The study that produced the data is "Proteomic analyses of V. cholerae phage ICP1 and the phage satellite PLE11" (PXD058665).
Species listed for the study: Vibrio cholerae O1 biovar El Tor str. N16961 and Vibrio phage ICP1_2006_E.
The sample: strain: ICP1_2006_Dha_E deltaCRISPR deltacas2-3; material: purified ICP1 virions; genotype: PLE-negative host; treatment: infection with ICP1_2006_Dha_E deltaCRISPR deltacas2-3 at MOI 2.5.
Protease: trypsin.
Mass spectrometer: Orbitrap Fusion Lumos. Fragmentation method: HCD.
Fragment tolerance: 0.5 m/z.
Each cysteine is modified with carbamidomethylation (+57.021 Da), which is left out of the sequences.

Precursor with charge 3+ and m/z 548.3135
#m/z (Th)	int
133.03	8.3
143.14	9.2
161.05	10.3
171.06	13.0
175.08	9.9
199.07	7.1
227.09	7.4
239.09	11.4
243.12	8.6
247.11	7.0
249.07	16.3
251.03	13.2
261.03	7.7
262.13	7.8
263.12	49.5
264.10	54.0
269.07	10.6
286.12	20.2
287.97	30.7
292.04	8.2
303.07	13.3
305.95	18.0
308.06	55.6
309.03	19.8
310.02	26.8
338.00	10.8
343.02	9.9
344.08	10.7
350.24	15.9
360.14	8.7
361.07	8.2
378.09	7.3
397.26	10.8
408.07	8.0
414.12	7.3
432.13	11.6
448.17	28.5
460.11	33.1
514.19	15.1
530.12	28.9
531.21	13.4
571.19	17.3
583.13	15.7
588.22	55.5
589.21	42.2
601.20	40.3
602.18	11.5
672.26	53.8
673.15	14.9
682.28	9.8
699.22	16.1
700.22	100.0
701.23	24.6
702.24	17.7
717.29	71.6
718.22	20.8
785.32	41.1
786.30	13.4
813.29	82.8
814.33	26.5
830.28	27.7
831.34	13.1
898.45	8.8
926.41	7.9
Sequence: ERVESVLIEGVERK
Estimated confidence: 99%
Lower-ranked matches: -
Modified residues: none
Formula: C70H123N21O24
Theoretical neutral mass: 1641.9050 Da
Backbone bonds with an ion: 9 of 13
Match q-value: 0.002
Matched peaks:
  700.22 b6
  813.29 b7
  717.29 y6
  588.22 y5
  672.26 a6
  601.20 b5
  830.28 y7
  814.33 b7 iso1
  701.23 b6 iso1
  718.22 y6 iso1
  286.12 b2 or y2-NH3
  571.19 y5-NH3
  583.13 b5-H2O
  514.19 b4
  531.21 y4
  303.07 y2
  831.34 y7 iso1
  432.13 y3
  602.18 b5 iso1
  682.28 b6-H2O
  926.41 b8
  414.12 y3-H2O